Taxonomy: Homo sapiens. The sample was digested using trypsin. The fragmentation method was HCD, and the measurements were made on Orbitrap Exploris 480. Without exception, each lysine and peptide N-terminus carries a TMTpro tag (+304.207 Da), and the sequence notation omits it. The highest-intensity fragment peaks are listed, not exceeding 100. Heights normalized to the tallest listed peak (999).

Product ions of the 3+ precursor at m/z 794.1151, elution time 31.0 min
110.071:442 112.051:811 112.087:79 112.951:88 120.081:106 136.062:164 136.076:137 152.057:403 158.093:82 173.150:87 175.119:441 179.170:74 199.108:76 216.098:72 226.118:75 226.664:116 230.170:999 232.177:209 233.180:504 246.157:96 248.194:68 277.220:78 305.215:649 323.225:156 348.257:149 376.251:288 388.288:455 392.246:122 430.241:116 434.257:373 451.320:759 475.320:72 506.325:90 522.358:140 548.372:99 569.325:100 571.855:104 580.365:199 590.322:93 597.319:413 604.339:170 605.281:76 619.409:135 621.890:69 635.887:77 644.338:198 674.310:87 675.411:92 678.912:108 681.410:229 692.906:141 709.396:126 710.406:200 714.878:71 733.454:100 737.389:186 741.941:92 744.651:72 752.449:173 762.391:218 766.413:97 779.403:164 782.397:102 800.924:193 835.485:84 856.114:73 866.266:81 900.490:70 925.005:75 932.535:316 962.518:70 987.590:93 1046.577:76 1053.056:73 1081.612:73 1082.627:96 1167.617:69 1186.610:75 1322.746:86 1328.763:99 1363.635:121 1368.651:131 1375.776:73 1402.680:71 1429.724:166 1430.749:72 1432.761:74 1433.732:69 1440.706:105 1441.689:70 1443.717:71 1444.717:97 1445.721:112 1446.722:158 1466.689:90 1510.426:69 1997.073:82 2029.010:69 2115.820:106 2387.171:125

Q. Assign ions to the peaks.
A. 136.076: immonium Y, 305.215: tag ion, 434.257: b1, 451.320: y1, 569.325: a2, 571.855: b4++, 580.365: y2, 597.319: b2, 635.887: b5++, 681.410: y3, 692.906: b6++, 710.406: b3, 752.449: y4, 835.485: y5-CH4SO, 932.535: y6-CH4SO, 1046.577: y7-CH4SO

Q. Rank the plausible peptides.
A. EYIKQNPM[Oxidation]ATEK, 99%

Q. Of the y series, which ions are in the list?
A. y1, y2, y3 and y4.